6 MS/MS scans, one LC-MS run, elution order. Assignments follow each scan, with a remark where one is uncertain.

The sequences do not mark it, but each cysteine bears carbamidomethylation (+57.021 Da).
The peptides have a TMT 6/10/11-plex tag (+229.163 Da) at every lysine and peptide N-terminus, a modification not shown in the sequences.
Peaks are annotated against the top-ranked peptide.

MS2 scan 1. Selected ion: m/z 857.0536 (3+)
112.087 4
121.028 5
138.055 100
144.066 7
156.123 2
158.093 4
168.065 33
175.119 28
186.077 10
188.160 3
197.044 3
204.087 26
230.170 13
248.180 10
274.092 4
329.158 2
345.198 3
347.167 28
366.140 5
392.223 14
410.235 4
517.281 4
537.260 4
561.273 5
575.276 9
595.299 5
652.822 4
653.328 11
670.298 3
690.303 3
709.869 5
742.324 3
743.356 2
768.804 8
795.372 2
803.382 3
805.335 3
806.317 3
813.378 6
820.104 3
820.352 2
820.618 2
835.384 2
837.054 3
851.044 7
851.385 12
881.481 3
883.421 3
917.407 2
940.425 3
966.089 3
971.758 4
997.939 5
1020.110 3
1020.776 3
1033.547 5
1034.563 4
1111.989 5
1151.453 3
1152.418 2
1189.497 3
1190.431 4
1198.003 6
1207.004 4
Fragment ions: 175.119 y1, 347.167 y3, 575.276 y5, 690.303 y6, 805.335 y7, 768.804 y14^2+, 670.298 y16^3+, 742.324 y18^3+, 345.198 b1, 561.273 b3, 1033.547 b5, 517.281 b5^2+, 709.869 b9^2+, 940.425 b13^2+, 997.939 b14^2+, 1111.989 b16^2+, 1198.003 b18^2+, 158.093 y1-NH3, 329.158 y3-H2O, 1189.497 b18-NH3^2+, 851.044 prec-H2O^3+, 851.385 prec-NH3^3+, 112.087 immonium R-NH3, 230.170 whole tag
Potential peptides:
1. DTDKDGRGDACDDDIDGDR 0.99
Theoretical neutral mass: 2568.1400 Da

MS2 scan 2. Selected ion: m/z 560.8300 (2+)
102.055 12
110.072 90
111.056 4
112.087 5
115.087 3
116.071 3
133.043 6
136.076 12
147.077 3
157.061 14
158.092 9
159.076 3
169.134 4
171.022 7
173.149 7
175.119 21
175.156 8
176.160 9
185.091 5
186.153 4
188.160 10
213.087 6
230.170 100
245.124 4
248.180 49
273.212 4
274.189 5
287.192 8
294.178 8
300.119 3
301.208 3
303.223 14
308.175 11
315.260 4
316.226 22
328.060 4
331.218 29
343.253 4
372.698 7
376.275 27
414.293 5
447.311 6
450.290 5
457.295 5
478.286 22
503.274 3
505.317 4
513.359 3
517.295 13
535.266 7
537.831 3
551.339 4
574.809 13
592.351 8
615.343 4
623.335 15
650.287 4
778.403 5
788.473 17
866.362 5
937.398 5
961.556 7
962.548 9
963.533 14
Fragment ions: 175.119 y1, 778.403 y8, 343.253 b1, 414.293 b2, 513.359 b3, 158.092 y1-NH3, 245.124 y2-NH3, 315.260 a1, 112.087 immonium R-NH3, 230.170 whole tag
Potential peptides:
1. LAVTTSGSR 0.40

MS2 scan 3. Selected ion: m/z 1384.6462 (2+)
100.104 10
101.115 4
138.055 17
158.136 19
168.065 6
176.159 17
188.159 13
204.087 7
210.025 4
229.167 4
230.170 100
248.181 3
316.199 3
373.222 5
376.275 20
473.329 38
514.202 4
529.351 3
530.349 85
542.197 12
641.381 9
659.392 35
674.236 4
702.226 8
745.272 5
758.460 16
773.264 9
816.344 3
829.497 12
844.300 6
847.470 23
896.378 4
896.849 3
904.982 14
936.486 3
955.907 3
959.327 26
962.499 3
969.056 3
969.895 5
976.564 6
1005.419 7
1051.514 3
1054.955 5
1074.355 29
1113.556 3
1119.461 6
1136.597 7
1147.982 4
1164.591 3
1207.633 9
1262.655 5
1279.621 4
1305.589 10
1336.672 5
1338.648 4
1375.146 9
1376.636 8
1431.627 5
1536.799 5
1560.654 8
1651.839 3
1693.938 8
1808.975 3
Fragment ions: -
Potential peptides: unidentified

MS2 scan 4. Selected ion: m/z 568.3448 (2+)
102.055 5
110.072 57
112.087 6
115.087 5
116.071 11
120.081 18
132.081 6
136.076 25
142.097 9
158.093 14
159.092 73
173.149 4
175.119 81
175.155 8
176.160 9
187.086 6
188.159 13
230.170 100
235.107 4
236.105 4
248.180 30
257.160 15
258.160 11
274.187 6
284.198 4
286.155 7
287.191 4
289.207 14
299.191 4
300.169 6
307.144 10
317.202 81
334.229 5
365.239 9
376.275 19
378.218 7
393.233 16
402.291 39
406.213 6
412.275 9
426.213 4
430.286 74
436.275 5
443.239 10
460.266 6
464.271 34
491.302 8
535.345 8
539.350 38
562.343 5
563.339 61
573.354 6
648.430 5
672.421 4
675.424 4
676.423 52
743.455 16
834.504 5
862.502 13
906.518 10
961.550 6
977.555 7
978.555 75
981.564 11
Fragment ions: 175.119 y1, 573.354 y4, 672.421 y5, 743.455 y6, 393.233 b1, 464.271 b2, 563.339 b3, 158.093 y1-NH3, 365.239 a1, 436.275 a2, 535.345 a3, 102.055 immonium E, 112.087 immonium R-NH3, 136.076 immonium Y, 230.170 whole tag
Potential peptides:
1. YAVERLR 0.45

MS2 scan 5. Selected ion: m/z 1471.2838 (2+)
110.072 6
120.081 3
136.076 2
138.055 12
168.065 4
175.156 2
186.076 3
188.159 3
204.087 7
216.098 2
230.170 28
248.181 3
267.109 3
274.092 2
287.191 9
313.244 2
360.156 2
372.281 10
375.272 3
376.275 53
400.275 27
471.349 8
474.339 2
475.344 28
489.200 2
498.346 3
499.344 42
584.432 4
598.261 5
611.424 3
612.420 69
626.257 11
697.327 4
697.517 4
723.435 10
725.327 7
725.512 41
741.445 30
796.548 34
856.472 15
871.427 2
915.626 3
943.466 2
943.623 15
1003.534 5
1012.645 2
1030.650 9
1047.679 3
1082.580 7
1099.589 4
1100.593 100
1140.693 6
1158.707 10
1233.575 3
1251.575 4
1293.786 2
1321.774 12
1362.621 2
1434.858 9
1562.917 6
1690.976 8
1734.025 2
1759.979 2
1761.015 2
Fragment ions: -
Potential peptides: unassigned

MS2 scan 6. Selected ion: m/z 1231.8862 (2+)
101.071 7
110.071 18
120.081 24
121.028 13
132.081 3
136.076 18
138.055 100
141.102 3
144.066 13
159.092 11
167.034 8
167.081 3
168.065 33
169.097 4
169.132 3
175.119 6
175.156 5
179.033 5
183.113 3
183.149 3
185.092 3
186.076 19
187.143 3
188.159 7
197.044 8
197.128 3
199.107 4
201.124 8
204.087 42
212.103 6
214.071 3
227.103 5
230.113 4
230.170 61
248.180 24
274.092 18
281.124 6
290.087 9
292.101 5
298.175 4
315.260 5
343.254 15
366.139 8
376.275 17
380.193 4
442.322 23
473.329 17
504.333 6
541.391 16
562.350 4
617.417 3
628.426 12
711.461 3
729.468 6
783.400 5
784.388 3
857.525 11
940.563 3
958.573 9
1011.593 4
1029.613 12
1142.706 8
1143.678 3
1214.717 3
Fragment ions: -
Potential peptides: unidentified

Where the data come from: Sample from Bos taurus. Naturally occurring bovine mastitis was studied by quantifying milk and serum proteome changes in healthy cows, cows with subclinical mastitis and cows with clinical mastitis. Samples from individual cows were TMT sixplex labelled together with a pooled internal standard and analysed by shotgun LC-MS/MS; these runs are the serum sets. The protein sample was treated with trypsin for digestion. Tandem mass spectra were obtained on Q Exactive.